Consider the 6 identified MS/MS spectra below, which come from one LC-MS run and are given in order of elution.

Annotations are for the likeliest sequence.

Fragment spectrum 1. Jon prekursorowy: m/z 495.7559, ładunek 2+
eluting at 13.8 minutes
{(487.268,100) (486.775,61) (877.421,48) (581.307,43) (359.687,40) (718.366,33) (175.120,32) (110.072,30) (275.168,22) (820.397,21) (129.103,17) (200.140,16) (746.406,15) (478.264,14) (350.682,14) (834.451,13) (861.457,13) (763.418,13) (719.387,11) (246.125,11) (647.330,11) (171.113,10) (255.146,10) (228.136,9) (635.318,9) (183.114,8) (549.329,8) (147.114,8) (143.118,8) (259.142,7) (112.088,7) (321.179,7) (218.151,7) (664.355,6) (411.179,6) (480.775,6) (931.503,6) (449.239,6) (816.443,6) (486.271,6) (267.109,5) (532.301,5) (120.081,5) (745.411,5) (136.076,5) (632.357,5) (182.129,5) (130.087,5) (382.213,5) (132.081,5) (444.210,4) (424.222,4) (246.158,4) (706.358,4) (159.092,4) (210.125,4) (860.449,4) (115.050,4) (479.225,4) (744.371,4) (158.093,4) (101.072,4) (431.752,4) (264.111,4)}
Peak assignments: 147.11 y1 | 321.18 y3 | 449.24 y4 | 635.32 y5 | 706.36 y6 | 820.40 y8 | 877.42 y9 | 171.11 b2 | 228.14 b3 | 129.10 y1-18 | 130.09 y1-17 | 210.13 b3-18 | 143.12 a2 | 200.14 a3 | 101.07 imm Q | 159.09 imm W
Leading candidate: LGGGAWQSSK (confidence 99%)
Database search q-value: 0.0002
Taxon: Nitratidesulfovibrio vulgaris
Observed mass: 989.497 Da
Another precursor seems to contribute: RGSLAFSPR, charge 2, m/z 495.78; its peaks: 175.12 y1 | 632.36 b6 | 719.39 b7 | 816.44 b8 | 834.45 y8

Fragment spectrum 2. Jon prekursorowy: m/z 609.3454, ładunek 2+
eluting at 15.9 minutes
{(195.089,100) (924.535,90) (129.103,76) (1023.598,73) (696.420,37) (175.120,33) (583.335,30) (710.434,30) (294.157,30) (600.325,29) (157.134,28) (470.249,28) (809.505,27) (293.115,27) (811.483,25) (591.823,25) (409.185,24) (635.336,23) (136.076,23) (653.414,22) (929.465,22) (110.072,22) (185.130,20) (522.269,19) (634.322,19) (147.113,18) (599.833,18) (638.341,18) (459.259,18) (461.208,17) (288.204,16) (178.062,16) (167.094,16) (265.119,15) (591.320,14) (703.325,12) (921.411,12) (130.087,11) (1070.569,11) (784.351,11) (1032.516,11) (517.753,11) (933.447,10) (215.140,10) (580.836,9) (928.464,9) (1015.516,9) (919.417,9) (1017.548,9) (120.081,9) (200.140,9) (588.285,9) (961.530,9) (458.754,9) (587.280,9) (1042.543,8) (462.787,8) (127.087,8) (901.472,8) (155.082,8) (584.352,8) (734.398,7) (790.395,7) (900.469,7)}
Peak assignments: 175.12 y1 | 470.25 y4 | 583.34 y5 | 696.42 y6 | 809.51 y7 | 924.54 y8 | 1023.60 y9 | 580.84 y10^2+ | 195.09 b2 | 294.16 b3 | 409.19 b4 | 522.27 b5 | 167.09 a2 | 110.07 imm H
Leading candidate: GHVDILIGTHR (confidence 99%)
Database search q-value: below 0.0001
Taxon: Nitratidesulfovibrio vulgaris
Observed mass: 1216.676 Da

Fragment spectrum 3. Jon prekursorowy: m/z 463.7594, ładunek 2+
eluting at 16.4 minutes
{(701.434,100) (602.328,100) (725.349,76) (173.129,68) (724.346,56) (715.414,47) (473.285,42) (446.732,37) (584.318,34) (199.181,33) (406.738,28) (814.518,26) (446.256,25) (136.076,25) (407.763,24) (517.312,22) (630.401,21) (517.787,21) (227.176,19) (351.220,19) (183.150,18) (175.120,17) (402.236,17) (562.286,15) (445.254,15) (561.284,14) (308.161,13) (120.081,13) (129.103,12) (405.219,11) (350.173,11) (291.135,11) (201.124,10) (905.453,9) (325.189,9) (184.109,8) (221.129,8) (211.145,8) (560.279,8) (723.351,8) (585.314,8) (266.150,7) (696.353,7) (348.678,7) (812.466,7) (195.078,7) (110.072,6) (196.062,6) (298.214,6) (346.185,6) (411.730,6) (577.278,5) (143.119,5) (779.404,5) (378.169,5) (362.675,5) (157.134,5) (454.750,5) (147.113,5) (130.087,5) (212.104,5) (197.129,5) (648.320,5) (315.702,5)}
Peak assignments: 175.12 y1 | 473.29 y4 | 602.33 y5 | 715.41 y6 | 812.47 y7 | 406.74 y7^2+ | 212.10 b2 | 325.19 b3 | 584.32 y5-18 | 195.08 b2-17 | 308.16 b3-17 | 184.11 a2 | 454.75 precursor-18^2+
Leading candidate: NPIEANLR (confidence 99%)
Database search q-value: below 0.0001
Taxon: Nitratidesulfovibrio vulgaris
Observed mass: 925.504 Da
Another precursor seems to contribute: ILAIDKVR, charge 2, m/z 464.31; its peaks: 227.18 b2 | 298.21 b3 | 517.31 y4 | 701.43 y6 | 814.52 y7

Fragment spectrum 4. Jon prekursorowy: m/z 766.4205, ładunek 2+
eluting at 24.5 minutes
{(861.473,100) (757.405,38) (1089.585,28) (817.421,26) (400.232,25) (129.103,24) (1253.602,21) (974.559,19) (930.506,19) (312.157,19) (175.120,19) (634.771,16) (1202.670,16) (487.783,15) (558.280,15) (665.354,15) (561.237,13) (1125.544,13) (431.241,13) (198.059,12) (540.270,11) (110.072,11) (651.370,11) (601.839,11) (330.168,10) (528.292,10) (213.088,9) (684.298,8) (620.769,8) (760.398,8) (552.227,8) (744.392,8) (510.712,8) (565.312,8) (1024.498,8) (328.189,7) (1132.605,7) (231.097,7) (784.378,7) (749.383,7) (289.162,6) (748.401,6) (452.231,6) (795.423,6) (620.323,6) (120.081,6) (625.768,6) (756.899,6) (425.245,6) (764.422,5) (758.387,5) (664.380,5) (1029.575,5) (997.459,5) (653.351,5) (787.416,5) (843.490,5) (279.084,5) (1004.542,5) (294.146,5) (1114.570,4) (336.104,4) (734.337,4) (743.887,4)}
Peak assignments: 175.12 y1 | 400.23 y4 | 528.29 y5 | 665.35 y6 | 764.42 y7 | 861.47 y8 | 431.24 y8^2+ | 974.56 y9 | 487.78 y9^2+ | 1089.59 y10 | 1202.67 y11 | 601.84 y11^2+ | 651.37 y12^2+ | 231.10 b2 | 330.17 b3 | 558.28 b5 | 1004.54 b9 | 1132.61 b10 | 213.09 b2-18 | 312.16 b3-18 | 425.25 b4-18 | 540.27 b5-18 | 653.35 b6-18 | 328.19 internal VLD | 110.07 imm H
Leading candidate: ETVLDLPVHQPAGR (confidence 99%)
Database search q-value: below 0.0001
Taxon: Nitratidesulfovibrio vulgaris
Observed mass: 1530.826 Da

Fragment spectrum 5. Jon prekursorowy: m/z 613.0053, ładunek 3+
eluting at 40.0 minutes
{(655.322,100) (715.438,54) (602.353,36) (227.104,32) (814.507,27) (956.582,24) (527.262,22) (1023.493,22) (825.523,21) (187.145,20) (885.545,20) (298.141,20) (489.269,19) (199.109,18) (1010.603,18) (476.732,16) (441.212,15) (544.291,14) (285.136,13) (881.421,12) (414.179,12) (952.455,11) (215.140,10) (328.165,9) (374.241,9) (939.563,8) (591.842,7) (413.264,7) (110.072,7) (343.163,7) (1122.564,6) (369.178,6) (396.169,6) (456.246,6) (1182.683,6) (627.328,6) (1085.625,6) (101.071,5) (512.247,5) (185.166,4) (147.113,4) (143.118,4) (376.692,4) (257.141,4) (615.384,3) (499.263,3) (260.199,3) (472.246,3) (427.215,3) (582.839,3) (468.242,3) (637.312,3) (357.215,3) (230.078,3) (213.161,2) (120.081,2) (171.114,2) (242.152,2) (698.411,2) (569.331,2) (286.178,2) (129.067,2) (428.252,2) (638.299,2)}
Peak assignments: 147.11 y1 | 260.20 y2 | 374.24 y3 | 489.27 y4 | 602.35 y5 | 715.44 y6 | 814.51 y7 | 885.55 y8 | 956.58 y9 | 1085.63 y10 | 1182.68 y11 | 591.84 y11^2+ | 285.14 b2 | 414.18 b3 | 527.26 b4 | 655.32 b5 | 328.17 b5^2+ | 376.69 b6^2+ | 881.42 b7 | 441.21 b7^2+ | 952.46 b8 | 476.73 b8^2+ | 1023.49 b9 | 512.25 b9^2+ | 1122.56 b10 | 357.22 y3-17 | 472.25 y4-17 | 698.41 y6-17 | 939.56 y9-17 | 582.84 y11-18^2+ | 396.17 b3-18 | 637.31 b5-18 | 638.30 b5-17 | 257.14 a2 | 627.33 a5 | 143.12 internal AV-28 | 171.11 internal AV | 185.17 internal VI-28 | 199.11 internal PE-28 | 213.16 internal VI | 227.10 internal PE | 230.08 internal DN | 242.15 internal LQ | 298.14 internal PEA | 343.16 internal LDN | 369.18 internal PEAA | 456.25 internal ILDN | 101.07 imm Q | 110.07 imm H | 120.08 imm F
Leading candidate: HFELQPEAAVILDNLK (confidence 99%)
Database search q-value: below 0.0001
Taxon: Nitratidesulfovibrio vulgaris
Observed mass: 1835.994 Da
Another precursor seems to contribute: TIANPIDLLVR, charge 2, m/z 612.87; its peaks: 215.14 b2 | 286.18 b3 | 615.38 y5 | 825.52 y7 | 1010.60 y9

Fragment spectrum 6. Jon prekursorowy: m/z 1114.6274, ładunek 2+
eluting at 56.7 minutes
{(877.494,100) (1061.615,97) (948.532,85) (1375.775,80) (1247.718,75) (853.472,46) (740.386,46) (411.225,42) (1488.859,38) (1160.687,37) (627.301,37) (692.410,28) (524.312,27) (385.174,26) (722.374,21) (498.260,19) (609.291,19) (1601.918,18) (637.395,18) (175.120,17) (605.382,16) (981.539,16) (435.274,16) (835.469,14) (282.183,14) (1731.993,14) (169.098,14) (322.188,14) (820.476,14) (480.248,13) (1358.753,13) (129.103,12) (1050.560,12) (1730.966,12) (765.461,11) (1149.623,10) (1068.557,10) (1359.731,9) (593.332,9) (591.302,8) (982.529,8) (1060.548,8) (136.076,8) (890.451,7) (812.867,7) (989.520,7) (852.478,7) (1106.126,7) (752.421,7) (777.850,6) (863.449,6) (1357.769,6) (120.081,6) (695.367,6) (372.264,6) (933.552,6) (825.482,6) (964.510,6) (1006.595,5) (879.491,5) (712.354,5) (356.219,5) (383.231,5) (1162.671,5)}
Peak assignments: 175.12 y1 | 322.19 y2 | 435.27 y3 | 605.38 y5 | 692.41 y6 | 820.48 y7 | 877.49 y8 | 948.53 y9 | 1061.62 y10 | 1160.69 y11 | 1247.72 y12 | 1375.78 y13 | 1488.86 y14 | 1006.60 y19^2+ | 385.17 b4 | 498.26 b5 | 627.30 b6 | 740.39 b7 | 853.47 b8 | 981.54 b9 | 1068.56 b10 | 1357.77 y13-18 | 1358.75 y13-17 | 480.25 b5-18 | 609.29 b6-18 | 722.37 b7-18 | 835.47 b8-18 | 964.51 b9-17 | 1050.56 b10-18 | 1149.62 b11-18 | 825.48 a8 | 169.10 internal PA | 282.18 internal PAL | 356.22 internal LEL | 383.23 internal TPAL | 411.23 internal PALE | 524.31 internal PALEL | 637.40 internal PALELL | 120.08 imm F
Leading candidate: DTPALELLQSVLAGQSGLLFR (confidence 99%)
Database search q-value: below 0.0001
Taxon: Nitratidesulfovibrio vulgaris
Observed mass: 2227.240 Da
Another precursor seems to contribute: GVAGGNFFIMAENNMAALMAAEAAVDAISEVEK, charge 3, m/z 1114.54; its peaks: 591.30 y5 | 863.45 b9 | 890.45 y8 | 989.52 y9

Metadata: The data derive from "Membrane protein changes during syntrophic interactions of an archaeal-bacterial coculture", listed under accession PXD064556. Organisms in this study: Nitratidesulfovibrio vulgaris str. Hildenborough and Methanococcus maripaludis S2. The enzyme used for digestion was trypsin. Instrument used: Orbitrap Exploris 480. Fragmentation used: HCD.